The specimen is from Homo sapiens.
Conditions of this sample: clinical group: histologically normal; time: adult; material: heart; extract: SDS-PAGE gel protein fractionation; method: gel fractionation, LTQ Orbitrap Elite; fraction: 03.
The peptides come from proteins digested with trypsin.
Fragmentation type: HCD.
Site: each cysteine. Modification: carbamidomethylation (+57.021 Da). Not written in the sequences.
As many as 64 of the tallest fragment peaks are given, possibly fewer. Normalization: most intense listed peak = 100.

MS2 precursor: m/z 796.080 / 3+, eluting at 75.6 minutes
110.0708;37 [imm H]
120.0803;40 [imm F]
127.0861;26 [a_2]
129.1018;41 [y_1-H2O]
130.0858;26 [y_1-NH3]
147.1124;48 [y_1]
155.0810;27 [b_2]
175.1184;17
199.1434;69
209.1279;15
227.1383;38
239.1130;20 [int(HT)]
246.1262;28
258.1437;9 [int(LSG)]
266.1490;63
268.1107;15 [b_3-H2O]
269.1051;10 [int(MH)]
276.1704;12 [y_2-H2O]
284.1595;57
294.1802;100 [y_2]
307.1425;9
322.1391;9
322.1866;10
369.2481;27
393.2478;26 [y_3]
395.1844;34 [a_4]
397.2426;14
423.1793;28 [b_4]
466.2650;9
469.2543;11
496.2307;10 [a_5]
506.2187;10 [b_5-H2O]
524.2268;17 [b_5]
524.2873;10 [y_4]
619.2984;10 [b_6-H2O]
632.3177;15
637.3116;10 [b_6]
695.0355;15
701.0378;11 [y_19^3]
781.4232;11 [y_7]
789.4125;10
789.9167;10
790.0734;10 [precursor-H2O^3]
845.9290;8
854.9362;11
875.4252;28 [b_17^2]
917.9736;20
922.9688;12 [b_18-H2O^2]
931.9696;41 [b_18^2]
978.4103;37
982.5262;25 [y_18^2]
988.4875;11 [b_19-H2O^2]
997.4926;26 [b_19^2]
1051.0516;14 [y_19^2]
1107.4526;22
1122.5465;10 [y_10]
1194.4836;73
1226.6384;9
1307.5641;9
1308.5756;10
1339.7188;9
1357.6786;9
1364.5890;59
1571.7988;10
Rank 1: GPMHTLTLSGLRPEDSGLMVFK
Conf.: almost certain, 99%
Also possible: none in contention
Modified residues: none | Formula: C105H172N28O31S2 | Calculated monoisotopic mass: 2385.2185 Da | Cleavages seen: 12 of 21 | Source protein: Obscurin (OBSCN, Q5VST9) | Residues: 2128-2149 | Order not fixed by the main ion series: G1-P2, T7-R12, P13-D15, S16-G17